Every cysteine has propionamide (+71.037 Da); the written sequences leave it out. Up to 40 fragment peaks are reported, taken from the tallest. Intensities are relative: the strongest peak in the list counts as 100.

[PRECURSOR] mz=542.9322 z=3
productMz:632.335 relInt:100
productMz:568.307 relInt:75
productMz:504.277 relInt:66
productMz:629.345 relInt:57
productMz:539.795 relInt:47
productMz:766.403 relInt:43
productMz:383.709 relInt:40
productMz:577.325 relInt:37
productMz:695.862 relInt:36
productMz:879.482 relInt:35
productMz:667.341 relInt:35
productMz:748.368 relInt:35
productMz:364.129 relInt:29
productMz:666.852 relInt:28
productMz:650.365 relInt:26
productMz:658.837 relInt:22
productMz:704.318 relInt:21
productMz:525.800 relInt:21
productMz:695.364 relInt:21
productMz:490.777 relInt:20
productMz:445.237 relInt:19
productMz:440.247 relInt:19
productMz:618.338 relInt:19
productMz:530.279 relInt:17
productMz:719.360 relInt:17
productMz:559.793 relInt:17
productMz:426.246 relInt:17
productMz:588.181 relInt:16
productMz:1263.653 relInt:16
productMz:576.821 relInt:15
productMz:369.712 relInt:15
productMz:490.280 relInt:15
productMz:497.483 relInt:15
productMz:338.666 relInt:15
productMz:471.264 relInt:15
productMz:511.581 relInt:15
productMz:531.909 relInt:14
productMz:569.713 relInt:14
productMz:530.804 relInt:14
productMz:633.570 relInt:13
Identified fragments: y(3) +CGN at 364.129, b(4) at 530.279, b(5) +V at 629.345, b(6) +H at 766.403, b(6)++ at 383.709, b(7) +I at 879.482, b(7)++ at 440.247, b(8)++ +Q at 504.277, b(9)++ +A at 539.795, b(10)++ +G at 568.307, b(11) +Q at 1263.653, b(11)++ at 632.335, b(12)++ +C at 719.360, b(10)-NH3++ at 559.793
Peptide: MREIVHIQAGQCGN
Assignment confidence: weak
Not ruled out: MREIVHLQAGQCGN - weak
Observed mass: 1625.775 Da

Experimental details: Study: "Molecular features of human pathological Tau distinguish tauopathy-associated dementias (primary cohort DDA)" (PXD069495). Source species: Homo sapiens. Cortex homogenised, sarkosyl-insoluble fraction isolated by ultracentrifugation, FASP trypsin digestion with acrylamide alkylation, C18 desalting; nanoElute C18 90 min gradient on timsTOF Pro in DDA-PASEF mode. Experimental condition: material: cerebral cortex; clinical group: chronic traumatic encephalopathy; extract: sarkosyl-insoluble fraction. The sample was digested using trypsin. Instrument of acquisition: timsTOF Pro.